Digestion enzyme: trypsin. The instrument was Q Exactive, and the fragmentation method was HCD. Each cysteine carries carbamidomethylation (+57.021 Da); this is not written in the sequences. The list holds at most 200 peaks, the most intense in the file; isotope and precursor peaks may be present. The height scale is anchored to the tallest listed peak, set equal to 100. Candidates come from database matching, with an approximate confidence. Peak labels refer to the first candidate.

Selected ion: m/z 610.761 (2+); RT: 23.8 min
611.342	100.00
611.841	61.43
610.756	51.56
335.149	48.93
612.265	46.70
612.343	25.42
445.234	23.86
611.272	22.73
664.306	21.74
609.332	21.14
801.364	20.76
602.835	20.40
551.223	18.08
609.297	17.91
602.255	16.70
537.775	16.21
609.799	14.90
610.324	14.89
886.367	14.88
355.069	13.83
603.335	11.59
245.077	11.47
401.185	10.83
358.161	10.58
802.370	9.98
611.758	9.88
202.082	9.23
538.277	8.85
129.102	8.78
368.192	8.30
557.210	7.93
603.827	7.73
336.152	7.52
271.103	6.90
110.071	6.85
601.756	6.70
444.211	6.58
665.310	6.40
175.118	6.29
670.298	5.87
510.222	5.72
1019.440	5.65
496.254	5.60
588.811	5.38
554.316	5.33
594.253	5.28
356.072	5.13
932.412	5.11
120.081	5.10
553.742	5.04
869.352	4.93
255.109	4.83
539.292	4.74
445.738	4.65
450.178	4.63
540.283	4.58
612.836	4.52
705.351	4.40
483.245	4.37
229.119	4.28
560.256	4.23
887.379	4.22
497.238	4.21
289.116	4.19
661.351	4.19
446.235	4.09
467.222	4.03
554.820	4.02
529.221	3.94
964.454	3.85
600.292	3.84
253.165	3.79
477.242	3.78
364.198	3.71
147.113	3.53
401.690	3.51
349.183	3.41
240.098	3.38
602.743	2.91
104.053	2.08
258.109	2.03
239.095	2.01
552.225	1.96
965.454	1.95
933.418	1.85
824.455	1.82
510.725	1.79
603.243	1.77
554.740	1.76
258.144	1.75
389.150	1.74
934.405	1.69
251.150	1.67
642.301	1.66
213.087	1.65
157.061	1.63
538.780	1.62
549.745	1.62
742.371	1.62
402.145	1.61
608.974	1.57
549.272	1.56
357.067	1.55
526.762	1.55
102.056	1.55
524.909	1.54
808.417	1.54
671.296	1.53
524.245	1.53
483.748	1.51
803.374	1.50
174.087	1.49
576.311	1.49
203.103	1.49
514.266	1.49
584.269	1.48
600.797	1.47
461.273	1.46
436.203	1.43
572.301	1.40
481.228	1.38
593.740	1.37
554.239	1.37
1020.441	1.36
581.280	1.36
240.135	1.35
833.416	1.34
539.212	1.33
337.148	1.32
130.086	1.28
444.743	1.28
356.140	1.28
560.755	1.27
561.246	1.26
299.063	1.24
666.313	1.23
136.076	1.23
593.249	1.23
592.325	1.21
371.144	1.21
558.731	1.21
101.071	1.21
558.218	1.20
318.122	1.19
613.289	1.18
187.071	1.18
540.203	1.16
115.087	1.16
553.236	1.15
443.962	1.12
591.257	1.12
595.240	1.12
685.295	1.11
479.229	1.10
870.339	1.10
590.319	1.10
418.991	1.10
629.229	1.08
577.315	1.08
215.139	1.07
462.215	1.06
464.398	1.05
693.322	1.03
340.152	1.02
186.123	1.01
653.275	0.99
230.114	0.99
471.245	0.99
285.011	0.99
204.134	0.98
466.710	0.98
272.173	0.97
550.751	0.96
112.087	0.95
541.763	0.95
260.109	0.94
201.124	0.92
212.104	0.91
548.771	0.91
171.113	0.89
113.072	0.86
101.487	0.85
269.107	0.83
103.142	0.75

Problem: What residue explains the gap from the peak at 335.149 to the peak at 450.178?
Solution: It works out to 115.029, which fits aspartate (D) (residue mass 115.027).

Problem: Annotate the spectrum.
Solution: 175.118 (y1); 335.149 (y2); 450.178 (y3); 551.223 (y4); 664.306 (y5); 801.364 (y6); 401.185 (y6²⁺); 932.412 (y7); 466.710 (y7²⁺); 1019.440 (y8); 510.222 (y8²⁺); 553.742 (y9²⁺); 202.082 (b2); 289.116 (b3); 557.210 (b5); 670.298 (b6); 886.367 (b8); 318.122 (y2-NH3); 271.103 (b3-H2O); 402.145 (b4-H2O); 539.212 (b5-H2O); 653.275 (b6-NH3); 869.352 (b8-NH3); 174.087 (a2); 529.221 (a5); 642.301 (a6); 601.756 (p-H2O²⁺); 602.255 (p-NH3²⁺); 610.756 (p²⁺); 215.139 (internal IT); 251.150 (internal HI); 269.107 (internal MH); 356.140 (internal SMH); 467.222 (internal HITD); 104.053 (M immonium); 110.071 (H immonium); 112.087 (R-NH3 immonium); 336.152 (y2 13C); 401.690 (y6²⁺ 13C); 510.725 (y8²⁺ 13C); 552.225 (y4 13C); 554.239 (y9²⁺ 13C); 554.740 (y9²⁺ 13C2); 558.218 (b5 13C); 665.310 (y5 13C); 666.313 (y5 13C2); 671.296 (b6 13C); 802.370 (y6 13C); 803.374 (y6 13C2); 933.418 (y7 13C); 1020.441 (y8 13C)

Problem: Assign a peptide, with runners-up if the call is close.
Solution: NSSMHITDCR
Match probability: 0.99